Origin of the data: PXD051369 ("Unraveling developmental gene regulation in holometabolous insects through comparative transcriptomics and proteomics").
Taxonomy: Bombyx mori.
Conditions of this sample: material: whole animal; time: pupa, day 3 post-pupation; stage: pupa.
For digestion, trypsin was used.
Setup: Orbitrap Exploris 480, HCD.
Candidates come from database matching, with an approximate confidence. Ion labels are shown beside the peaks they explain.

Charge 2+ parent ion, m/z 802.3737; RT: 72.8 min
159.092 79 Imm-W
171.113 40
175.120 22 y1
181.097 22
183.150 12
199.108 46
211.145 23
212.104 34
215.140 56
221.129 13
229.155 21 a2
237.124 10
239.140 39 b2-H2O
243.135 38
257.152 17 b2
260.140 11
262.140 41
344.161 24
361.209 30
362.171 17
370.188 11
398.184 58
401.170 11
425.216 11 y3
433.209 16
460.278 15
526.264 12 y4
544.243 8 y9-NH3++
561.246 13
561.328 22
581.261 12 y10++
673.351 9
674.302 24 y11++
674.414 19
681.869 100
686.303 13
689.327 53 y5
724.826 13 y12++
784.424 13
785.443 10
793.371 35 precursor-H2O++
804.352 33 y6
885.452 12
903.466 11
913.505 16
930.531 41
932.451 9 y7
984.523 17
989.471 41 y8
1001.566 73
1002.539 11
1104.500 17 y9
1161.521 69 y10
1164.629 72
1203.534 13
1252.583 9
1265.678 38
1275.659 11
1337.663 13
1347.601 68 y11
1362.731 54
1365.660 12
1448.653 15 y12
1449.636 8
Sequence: [Acetyl]-LTWGDGKDYTSYR (0.90)
Calculated mass: 1602.7314 Da
Intensity explained: 34%
Cleavages seen: 11 of 12
Order not shown by the fragments: S11-Y12